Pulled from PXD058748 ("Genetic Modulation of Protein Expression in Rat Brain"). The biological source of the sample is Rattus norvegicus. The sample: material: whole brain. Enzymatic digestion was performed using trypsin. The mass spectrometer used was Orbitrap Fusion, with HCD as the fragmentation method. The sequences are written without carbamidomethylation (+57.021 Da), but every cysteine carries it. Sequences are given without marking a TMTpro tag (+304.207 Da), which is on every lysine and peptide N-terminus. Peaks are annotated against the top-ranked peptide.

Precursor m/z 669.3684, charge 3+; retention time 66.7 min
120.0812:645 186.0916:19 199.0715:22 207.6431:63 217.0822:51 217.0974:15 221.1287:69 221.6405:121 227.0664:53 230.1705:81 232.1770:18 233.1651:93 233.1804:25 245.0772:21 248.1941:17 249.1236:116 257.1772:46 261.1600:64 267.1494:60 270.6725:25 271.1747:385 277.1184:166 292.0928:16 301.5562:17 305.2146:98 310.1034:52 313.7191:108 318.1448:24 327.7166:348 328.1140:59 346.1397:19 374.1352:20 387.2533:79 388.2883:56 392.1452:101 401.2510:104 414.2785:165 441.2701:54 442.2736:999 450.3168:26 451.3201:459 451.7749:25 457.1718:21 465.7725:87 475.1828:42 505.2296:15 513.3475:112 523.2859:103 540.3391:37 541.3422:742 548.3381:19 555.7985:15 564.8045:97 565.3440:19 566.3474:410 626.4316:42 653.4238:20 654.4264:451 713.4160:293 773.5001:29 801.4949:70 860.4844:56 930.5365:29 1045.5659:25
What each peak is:
| m/z | ion |
|---|---|
| 120.0812 | imm F |
| 199.0715 | int(DT-H2O) |
| 217.0822 | int(DT) |
| 221.1287 | int(TF-CO) |
| 221.6405 | b1²⁺ |
| 227.0664 | int(ED-H2O) |
| 233.1651 | int(LF-CO) |
| 245.0772 | int(ED) |
| 249.1236 | int(TF) |
| 261.1600 | int(LF) |
| 271.1747 | b2²⁺ |
| 277.1184 | int(FE) |
| 305.2146 | whole tag |
| 327.7166 | b3²⁺ |
| 374.1352 | int(FED-H2O) |
| 392.1452 | int(FED) |
| 401.2510 | b4²⁺ |
| 414.2785 | a1 |
| 442.2736 | b1 |
| 451.3201 | y1 |
| 465.7725 | b5²⁺ |
| 505.2296 | int(LFED) |
| 513.3475 | a2 |
| 523.2859 | b6²⁺ |
| 541.3422 | b2 |
| 548.3381 | y2-H2O |
| 564.8045 | b7-H2O²⁺ |
| 566.3474 | y2 |
| 626.4316 | a3 |
| 654.4264 | b3 |
| 713.4160 | y3 |
| 773.5001 | a4 |
| 801.4949 | b4 |
| 860.4844 | y4 |
| 930.5365 | b5 |
| 1045.5659 | b6 |
Best candidate: HVLFEDTFFDK [firm]
Calculated mass: 2005.0806 Da; Matched intensity: 86%; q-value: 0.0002; Organism: Rattus norvegicus; Neutral mass: 2005.083 Da; Order taken from the database: none